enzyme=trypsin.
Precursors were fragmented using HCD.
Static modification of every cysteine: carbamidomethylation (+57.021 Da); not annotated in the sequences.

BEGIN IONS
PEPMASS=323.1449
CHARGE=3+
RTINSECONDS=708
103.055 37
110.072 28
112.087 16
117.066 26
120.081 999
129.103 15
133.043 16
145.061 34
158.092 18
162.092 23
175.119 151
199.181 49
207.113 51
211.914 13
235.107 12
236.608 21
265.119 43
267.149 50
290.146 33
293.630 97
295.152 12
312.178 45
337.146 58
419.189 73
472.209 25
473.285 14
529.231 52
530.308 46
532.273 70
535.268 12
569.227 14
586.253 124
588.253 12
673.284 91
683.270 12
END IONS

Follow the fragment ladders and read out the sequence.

Precursor at m/z 323.1449 and 3+, hence neutral mass 966.413 Da.

y ladder, starting at 19.018 for water plus a proton, read from the C-terminus:
y1 175.119: +156.101 = R
y2 312.178: +137.059 = H
y3 472.209: +160.031 = C(+57.02)
y4 529.231: +57.022 = G
y5 586.253: +57.022 = G
y6 673.284: +87.031 = S
Last y ion to whole peptide (MH+): 294.14 = a mass that would fit F + F

So far the sequence reads [294.14]SGGCHR, with masses in place of the unread parts.

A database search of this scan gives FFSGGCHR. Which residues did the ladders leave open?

Gap 294.14 -> FF (294.137)
The peptide's calculated mass is 966.413 Da.

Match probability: 99%
Ions assigned:
110.072 → immonium H
112.087 → immonium R-NH3
117.066 → internal SG-CO
120.081 → immonium F
133.043 → immonium C(cam)
145.061 → internal SG
158.092 → y1-NH3+
175.119 → y1+
207.113 → internal FS-CO
235.107 → internal FS
236.608 → y3++
265.119 → y4++
267.149 → a2+
293.630 → y5++
295.152 → y2-NH3+
312.178 → y2+
337.146 → y6++
472.209 → y3+
529.231 → y4+
569.227 → y5-NH3+
586.253 → y5+
673.284 → y6+